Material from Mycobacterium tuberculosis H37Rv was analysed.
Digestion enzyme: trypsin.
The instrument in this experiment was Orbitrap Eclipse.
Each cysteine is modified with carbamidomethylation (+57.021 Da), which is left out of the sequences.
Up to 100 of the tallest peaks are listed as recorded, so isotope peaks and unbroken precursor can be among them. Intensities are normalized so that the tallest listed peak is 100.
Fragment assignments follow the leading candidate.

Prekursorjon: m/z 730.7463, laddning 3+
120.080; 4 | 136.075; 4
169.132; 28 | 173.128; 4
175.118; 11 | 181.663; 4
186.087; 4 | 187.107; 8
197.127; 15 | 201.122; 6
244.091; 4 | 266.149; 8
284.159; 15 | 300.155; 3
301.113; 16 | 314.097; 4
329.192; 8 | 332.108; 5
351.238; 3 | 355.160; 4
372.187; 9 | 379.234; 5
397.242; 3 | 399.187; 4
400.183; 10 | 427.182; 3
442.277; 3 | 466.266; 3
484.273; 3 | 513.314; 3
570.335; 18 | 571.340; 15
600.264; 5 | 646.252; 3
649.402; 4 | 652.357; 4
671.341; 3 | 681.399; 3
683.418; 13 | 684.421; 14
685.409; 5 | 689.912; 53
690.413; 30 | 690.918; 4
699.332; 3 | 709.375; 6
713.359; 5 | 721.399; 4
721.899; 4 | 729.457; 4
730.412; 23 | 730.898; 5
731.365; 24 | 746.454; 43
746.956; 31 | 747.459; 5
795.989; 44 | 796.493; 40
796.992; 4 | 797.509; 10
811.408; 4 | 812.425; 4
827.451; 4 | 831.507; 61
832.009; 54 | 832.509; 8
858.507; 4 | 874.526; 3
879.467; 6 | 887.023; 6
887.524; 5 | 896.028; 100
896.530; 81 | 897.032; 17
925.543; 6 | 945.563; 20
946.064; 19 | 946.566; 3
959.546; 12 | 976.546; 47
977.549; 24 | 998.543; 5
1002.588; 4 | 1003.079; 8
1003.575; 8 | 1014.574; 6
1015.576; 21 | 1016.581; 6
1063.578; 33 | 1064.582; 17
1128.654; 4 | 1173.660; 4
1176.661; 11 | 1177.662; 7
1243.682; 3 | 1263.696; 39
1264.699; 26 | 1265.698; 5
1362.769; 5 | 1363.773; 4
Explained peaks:
173.128,internal-TV-CO
175.118,y1
186.087,b3
201.122,internal-TV
244.091,internal-GAD
300.155,internal-VEA
301.113,b4
372.187,a5
400.183,b5
600.264,b7
671.341,a8
681.399,y13-NH3 2+
689.912,y13 2+
690.413,y13 2+ M+1
690.918,y13 2+ M+2
699.332,b8
746.454,y14 2+
746.956,y14 2+ M+1
747.459,y14 2+ M+2
795.989,y15 2+
796.493,y15 2+ M+1
796.992,y15 2+ M+2
831.507,y16 2+
832.009,y16 2+ M+1
832.509,y16 2+ M+2
887.023,y17-H2O 2+
887.524,y17-H2O 2+ M+1
896.028,y17 2+
896.530,y17 2+ M+1
897.032,y17 2+ M+2
925.543,y9
945.563,y18 2+
946.064,y18 2+ M+1
946.566,y18 2+ M+2
1003.079,y19 2+
1003.575,y19 2+ M+1
Candidate sequences:
1. GGADVEAVLPTVRPIVAAVAER (90%)
Mods: none | Calculated monoisotopic mass: 2189.2168 Da | Share of listed intensity explained: 55% | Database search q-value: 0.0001 | Protein's organism: Mycobacterium tuberculosis | Measured neutral mass: 2189.217 Da | Stretches of unproven order: G1-A3, P10-R13, P14-E21